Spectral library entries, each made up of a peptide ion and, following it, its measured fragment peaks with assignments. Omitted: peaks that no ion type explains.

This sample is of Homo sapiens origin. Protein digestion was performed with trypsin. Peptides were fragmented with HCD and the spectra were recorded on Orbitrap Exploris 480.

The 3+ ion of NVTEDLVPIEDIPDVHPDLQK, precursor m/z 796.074
110.071; 4% "H immonium"
129.102; 11% "y1-18"
130.086; 6% "y1-17"
147.113; 8% "y1"
183.149; 38% "PI-28 internal"
186.123; 100% "a2"
197.127; 5% "VP internal"
201.123; 10% "VT internal"
211.143; 21% "PI internal"
214.118; 40% "b2"
229.119; 9% "DL internal"
231.097; 9% "TE internal"
245.076; 11% "ED internal"
297.155; 7% "b3-18"
315.167; 9% "b3"
346.123; 42% "TED internal"
358.159; 10% "EDL internal"
388.254; 6% "y3"
441.197; 7% "DIPD internal"
445.194; 5% "VTED internal"
449.212; 6% "PDVH internal"
455.214; 67% "PIED internal"
457.226; 5% "EDLV internal"
459.207; 24% "TEDL internal"
524.771; 11% "y9^2+"
559.227; 10% "b5"
568.295; 23% "PIEDI internal"
600.333; 48% "y5"
654.311; 5% "b6-18"
672.310; 10% "b6"
703.351; 6% "y12^2+"
737.391; 14% "y6"
753.380; 7% "b7-18"
754.363; 6% "b7-17"
771.384; 7% "b7"
808.415; 27% "y14^2+"
836.460; 18% "y7"
857.949; 5% "y15^2+"
951.486; 5% "y8"
1030.530; 5% "y9-18"
1048.541; 87% "y9"
1161.627; 11% "y10"
1276.648; 7% "y11"
1405.706; 12% "y12"
1615.846; 30% "y14"
Assignment confidence: 99%

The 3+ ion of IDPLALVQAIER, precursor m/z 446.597
157.133; 13% "LA-28 internal"
175.119; 63% "y1"
183.149; 32% "PL-28 internal"
185.127; 15% "LA internal"
201.123; 21% "a2"
211.144; 37% "PL internal"
228.135; 11% "VQ internal"
229.118; 13% "b2"
282.180; 66% "PLA internal"
299.668; 40% "y5-18^2+"
304.162; 26% "y2"
326.169; 23% "b3"
395.263; 33% "PLAL internal"
397.205; 25% "DPLA internal"
417.245; 29% "y3"
488.283; 100% "y4"
510.288; 50% "b5"
598.331; 15% "y5-18"
599.316; 42% "y5-17"
616.339; 91% "y5"
623.375; 33% "b6"
715.409; 32% "y6"
828.486; 13% "y7"
899.530; 44% "y8"
Assignment confidence: 99%

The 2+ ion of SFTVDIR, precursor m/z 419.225
112.087; 1% "R-17 immonium"
120.080; 44% "F immonium"
158.092; 4% "y1-17"
173.127; 6% "TV-28 internal"
175.118; 14% "y1"
183.112; 3% "TV-18 internal"
201.122; 5% "TV internal"
207.112; 100% "a2"
221.127; 2% "FT-28 internal"
229.118; 2% "DI internal"
235.106; 12% "b2"
249.123; 2% "FT internal"
271.175; 4% "y2-17"
288.201; 83% "y2"
316.149; 4% "TVD internal"
318.144; 2% "b3-18"
336.155; 2% "b3"
366.704; 2% "y6-18^2+"
386.203; 2% "y3-17"
403.227; 14% "y3"
410.219; 2% "parent-18^2+"
502.296; 11% "y4"
585.330; 2% "y5-18"
586.314; 1% "y5-17"
603.342; 49% "y5"
732.401; 2% "y6-18"
Assignment confidence: 99%